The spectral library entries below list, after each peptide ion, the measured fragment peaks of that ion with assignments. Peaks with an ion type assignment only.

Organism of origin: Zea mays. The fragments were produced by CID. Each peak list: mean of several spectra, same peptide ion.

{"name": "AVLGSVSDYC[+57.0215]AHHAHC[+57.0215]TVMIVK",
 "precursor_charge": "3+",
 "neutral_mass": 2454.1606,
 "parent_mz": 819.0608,
 "mz_array": [284.1910, 341.2120, 400.2483, 410.2324, 428.2429, 490.2984, 509.2994, 598.2960, 724.6541, 762.3477, 782.3597, 782.8598, 813.0462, 850.4383, 863.8874, 921.4018, 964.9165, 987.4969, 1014.4506, 1057.9670, 1077.4698, 1086.4769, 1143.0184],
 "intensity_array": [12, 12, 8, 15, 16, 9, 15, 9, 19, 76, 9, 11, 10, 9, 19, 21, 83, 7, 36, 33, 8, 100, 62],
 "annotation": ["b3", "b4", "a5", "b5-H2O", "b5", "y4", "b6-H2O", "y10++", "y19+++", "y20+++", "y13++", "y13++ isotope", "parent-H2O+++", "y7", "y14++", "y15++", "y16++", "y8", "y17++", "y18++", "y19-H2O++", "y19++", "y20++"]}
Certainty: firm, 99%

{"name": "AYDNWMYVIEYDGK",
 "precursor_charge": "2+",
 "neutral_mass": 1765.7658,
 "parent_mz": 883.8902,
 "mz_array": [436.1719, 464.1696, 482.2157, 611.2581, 622.2494, 633.2104, 650.2438, 724.3412, 764.2547, 781.2818, 823.4046, 848.3676, 875.3645, 927.3148, 944.3508, 986.4678, 1117.5171],
 "intensity_array": [18, 28, 38, 70, 24, 12, 59, 77, 17, 29, 40, 11, 46, 23, 17, 100, 48],
 "annotation": ["a4", "b4", "y4", "y5", "a5", "b5-NH3", "b5", "y6", "b6-NH3", "b6", "y7", "y13++", "parent-NH3++", "b7-NH3", "b7", "y8", "y9"]}
Certainty: firm, 99%

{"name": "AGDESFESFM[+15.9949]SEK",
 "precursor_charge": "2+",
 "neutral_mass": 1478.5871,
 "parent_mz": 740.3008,
 "mz_array": [244.0891, 657.2822, 695.7572, 731.2828, 731.7958, 744.3146, 809.3474, 873.3469, 952.3483, 1020.4277, 1107.4537, 1186.4246],
 "intensity_array": [40, 52, 17, 17, 24, 68, 36, 100, 10, 55, 52, 10],
 "annotation": ["b3", "y5", "y12-H2O++", "parent-H2O++", "parent-H2O++ isotope", "y6", "y7-CH4SO", "y7", "b9-H2O", "y8", "y9", "b11-H2O"]}
Certainty: firm, 99%

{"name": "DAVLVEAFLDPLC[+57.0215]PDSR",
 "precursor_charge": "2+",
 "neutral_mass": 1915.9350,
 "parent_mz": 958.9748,
 "mz_array": [286.1340, 399.2166, 474.2235, 498.2837, 627.3252, 634.2507, 670.3674, 698.3614, 816.3957, 844.3857, 1072.4948, 1219.5640, 1290.5980, 1419.6405],
 "intensity_array": [19, 40, 57, 39, 37, 24, 6, 62, 8, 100, 40, 24, 15, 14],
 "annotation": ["b3", "b4", "y4", "b5", "b6", "y5", "a7", "b7", "y14++", "y7", "y9", "y10", "y11", "y12"]}
Certainty: firm, 99%

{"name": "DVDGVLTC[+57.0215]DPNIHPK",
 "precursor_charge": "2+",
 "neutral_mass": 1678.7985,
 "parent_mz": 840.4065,
 "mz_array": [330.1255, 381.2194, 387.1442, 440.2119, 458.2172, 486.2119, 490.1883, 597.7910, 599.2932, 608.3394, 672.3468, 675.8370, 682.3311, 700.3371, 705.3928, 733.3454, 820.4153, 831.8910, 975.3961, 980.4472, 1081.4945, 1194.5768, 1436.6351],
 "intensity_array": [14, 20, 71, 16, 59, 91, 17, 25, 33, 14, 14, 25, 15, 19, 100, 43, 40, 23, 9, 73, 93, 69, 7],
 "annotation": ["b3", "y3", "b4", "internal DPNI", "a5", "b5", "internal LTC[+57.0215]D", "y10++", "b6", "y5", "a7", "y12++", "b7-H2O", "b7", "y6", "y13++", "y7", "parent-NH3++", "b9", "y8", "y9", "y10", "b13"]}
Certainty: firm, 99%

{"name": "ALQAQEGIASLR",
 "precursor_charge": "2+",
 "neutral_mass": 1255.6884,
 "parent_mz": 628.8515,
 "mz_array": [313.1807, 328.1560, 375.2311, 446.2637, 527.7776, 536.7843, 559.3426, 616.3659, 619.8358, 620.3287, 620.8384, 641.3125, 698.3350, 745.4086, 811.4169, 856.4400, 873.4633, 927.4729, 944.4991, 1055.5383, 1072.5626],
 "intensity_array": [19, 9, 20, 50, 25, 24, 22, 100, 11, 35, 15, 10, 9, 89, 11, 13, 82, 10, 94, 14, 40],
 "annotation": ["b3", "internal QAQ", "y3", "y4", "y10-H2O++", "y10++", "y5", "y6", "parent-H2O++", "parent-NH3++", "parent-NH3++ isotope", "b6", "b7", "y7", "b8", "y8-NH3", "y8", "y9-NH3", "y9", "y10-NH3", "y10"]}
Certainty: firm, 99%